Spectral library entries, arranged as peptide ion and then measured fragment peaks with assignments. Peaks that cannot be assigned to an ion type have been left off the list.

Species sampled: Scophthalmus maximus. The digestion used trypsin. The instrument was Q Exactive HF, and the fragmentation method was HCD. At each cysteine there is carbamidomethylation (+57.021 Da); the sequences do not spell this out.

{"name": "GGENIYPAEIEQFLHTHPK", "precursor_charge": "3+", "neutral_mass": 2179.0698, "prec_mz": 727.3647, "mass": [110.071,115.050,120.081,129.102,136.076,147.113,169.097,200.139,226.082,228.134,233.129,244.093,244.165,261.123,298.140,341.107,358.135,381.226,411.224,443.225,454.193,461.202,471.220,482.274,540.267,606.291,617.255,619.332,634.283,689.859,725.373,732.414,764.900,773.905,846.429,855.436,879.483,911.975,912.475,1007.541,1136.583,1249.666,1378.719,1449.737,1546.807,1547.810], "rel_int": [5,15,12,6,15,4,7,12,6,8,5,22,34,5,16,9,19,7,6,17,14,7,15,8,5,4,5,14,6,6,9,14,12,100,10,77,8,6,7,11,18,9,6,6,5,7], "label": ["H immonium","b2","F immonium","y1-18","Y immonium","y1","int(PA)","int(NI-28)","b3-18","int(NI)","y4-17^2","b3","y2","int(YP)","int(PAE)","b4-17","b4","y3","int(PAEI)","a5","b5-17","int(YPAE)","b5","y4","int(PAEIE)","a6","b6-17","y5","b6","y11^2","y12^2","y6","y13-18^2","y13^2","y14-18^2","y14^2","y7","y15^2","y15^2 isotope","y8","y9","y10","y11","y12","y13","y13 isotope"]}
Match probability: 0.99

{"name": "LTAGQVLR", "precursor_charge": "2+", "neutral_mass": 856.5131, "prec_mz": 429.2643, "mass": [158.092,175.119,187.144,197.128,215.139,268.166,288.203,387.272,643.388,744.437], "rel_int": [6,21,30,21,26,5,5,5,100,48], "label": ["y1-17","y1","a2","b2-18","b2","b3-18","y2","y3","y6","y7"]}
Match probability: 0.99

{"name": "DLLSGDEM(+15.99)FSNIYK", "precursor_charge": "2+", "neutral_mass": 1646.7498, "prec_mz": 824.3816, "mass": [120.081,129.102,130.086,136.075,147.113,201.123,229.118,310.175,342.203,373.169,423.259,429.234,537.301,621.784,624.337,653.782,701.319,710.322,771.405,815.383,854.435,918.441,983.481,1029.474,1047.486,1155.537,1162.502,1219.528,1242.567,1288.547,1306.563,1355.638,1419.644], "rel_int": [16,13,4,12,19,87,100,27,25,6,5,9,8,4,17,12,6,13,19,5,4,17,6,4,14,18,13,44,33,9,79,5,12], "label": ["F immonium","y1-18","y1-17","Y immonium","y1","a2","b2","y2","b3","int(LSGD)","y3","b4","y4","y11-64^2","y5","y11^2","y12-18^2","y12^2","y6","p-18^2","y7-64","y7","y8-64","y8-18","y8","y10-64","y9","y10","y11-64","y11-18","y11","y12-64","y12"]}
Match probability: 0.99

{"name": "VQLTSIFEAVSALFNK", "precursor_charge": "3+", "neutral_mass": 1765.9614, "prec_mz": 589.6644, "mass": [120.081,129.102,143.118,147.113,159.077,171.113,173.129,201.123,215.139,228.135,242.150,249.126,258.145,261.157,272.162,277.118,341.218,391.199,408.223,442.269,511.287,521.314,592.346,624.373,642.381,679.376,771.442,778.448,789.447,849.484,918.483,978.532,989.533,1125.610], "rel_int": [100,19,14,11,5,7,6,8,26,25,11,5,6,23,10,19,8,5,25,6,7,16,14,14,15,76,7,29,10,28,13,14,7,7], "label": ["F immonium","y1-18","int(AV-28)","y1","int(SA)","int(AV)","int(SI-28)","int(SI)","int(LT)","b2","int(QL)","int(FE-28)","int(AVS)","y2","int(SAL)","int(FE)","b3","y3-17","y3","b4","b5-18","y4","y5","b6-18","b6","y6","b7-18","y7","b7","y8","b8","y9","b9","y10"]}
Match probability: 0.99

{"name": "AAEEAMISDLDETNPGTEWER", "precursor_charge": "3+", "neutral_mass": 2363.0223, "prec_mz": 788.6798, "mass": [115.086,143.082,159.092,175.119,201.087,201.124,216.099,229.119,245.077,259.092,272.125,304.163,312.119,330.130,401.169,429.196,431.177,437.706,472.208,490.242,601.273,603.241,619.286,716.327,720.336,777.349,816.356,856.396,874.405,918.400,988.459,1089.502,1200.520,1218.542,1333.583], "rel_int": [10,14,4,12,5,5,4,6,4,4,9,4,4,9,8,3,7,34,11,10,3,18,8,14,8,17,3,7,100,5,24,13,4,3,7], "label": ["a2","b2","W immonium","y1","int(AE)","int(IS)","int(TN)","int(DL)","int(DE)","int(EE)","b3","y2","int(AEE-18)","int(AEE)","b4","y7-17^2","int(SDLD)","y7^2","b5","y3","y4-18","b6","y4","b7","y5","y6","y14-17^2","y7-18","y7","b9","y8","y9","y10-18","y10","y11"]}
Match probability: 0.99